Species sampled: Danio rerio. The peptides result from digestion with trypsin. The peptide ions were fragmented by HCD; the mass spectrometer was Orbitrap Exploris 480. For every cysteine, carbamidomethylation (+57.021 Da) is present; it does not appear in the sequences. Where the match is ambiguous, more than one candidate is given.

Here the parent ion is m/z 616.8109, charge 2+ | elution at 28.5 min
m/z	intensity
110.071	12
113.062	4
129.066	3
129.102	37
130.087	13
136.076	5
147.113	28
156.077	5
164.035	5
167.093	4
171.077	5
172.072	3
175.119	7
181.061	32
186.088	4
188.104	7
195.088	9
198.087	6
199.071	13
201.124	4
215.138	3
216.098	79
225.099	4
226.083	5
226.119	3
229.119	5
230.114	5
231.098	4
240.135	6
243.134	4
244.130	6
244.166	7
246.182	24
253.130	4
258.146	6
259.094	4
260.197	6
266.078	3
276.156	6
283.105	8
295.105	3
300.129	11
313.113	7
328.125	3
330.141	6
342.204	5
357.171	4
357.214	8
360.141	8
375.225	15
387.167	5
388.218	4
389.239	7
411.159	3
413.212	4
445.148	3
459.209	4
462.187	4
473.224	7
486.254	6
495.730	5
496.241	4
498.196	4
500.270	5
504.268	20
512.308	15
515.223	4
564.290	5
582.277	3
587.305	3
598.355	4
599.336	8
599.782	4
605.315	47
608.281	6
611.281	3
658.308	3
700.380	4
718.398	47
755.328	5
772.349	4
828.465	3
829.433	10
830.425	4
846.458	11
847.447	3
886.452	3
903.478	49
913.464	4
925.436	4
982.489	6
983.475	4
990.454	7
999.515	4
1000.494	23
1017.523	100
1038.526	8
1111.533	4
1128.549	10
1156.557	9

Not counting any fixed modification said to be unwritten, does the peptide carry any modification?
None to report.

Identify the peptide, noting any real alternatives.
SQNGQLTEEVK
Posterior probability: 99%

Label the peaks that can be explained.
129.102 y1-H2O, 130.087 y1-NH3, 147.113 y1, 172.072 int(NG), 186.088 int(GQ), 188.104 a2, 198.087 b2-H2O, 199.071 b2-NH3, 201.124 int(EV-CO), 215.138 int(LT), 216.098 b2, 229.119 int(EV), 231.098 int(TE), 246.182 y2, 259.094 int(EE), 300.129 int(QNG), 313.113 b3-NH3, 330.141 b3, 357.214 y3-H2O, 360.141 int(TEE), 375.225 y3, 387.167 b4, 413.212 int(NGQL), 459.209 int(TEEV), 473.224 int(LTEE), 486.254 y4-H2O, 498.196 b5-NH3, 504.268 y4, 515.223 b5, 564.290 y10-H2O++, 587.305 y5-H2O, 605.315 y5, 611.281 b6-NH3, 718.398 y6, 829.433 y7-NH3, 846.458 y7, 886.452 y8-NH3, 903.478 y8, 999.515 y9-H2O, 1000.494 y9-NH3, 1017.523 y9, 1128.549 y10-NH3

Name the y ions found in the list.
y1, y2, y3, y4, y5, y6, y7, y8 and y9.

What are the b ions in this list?
b2, b3, b4 and b5.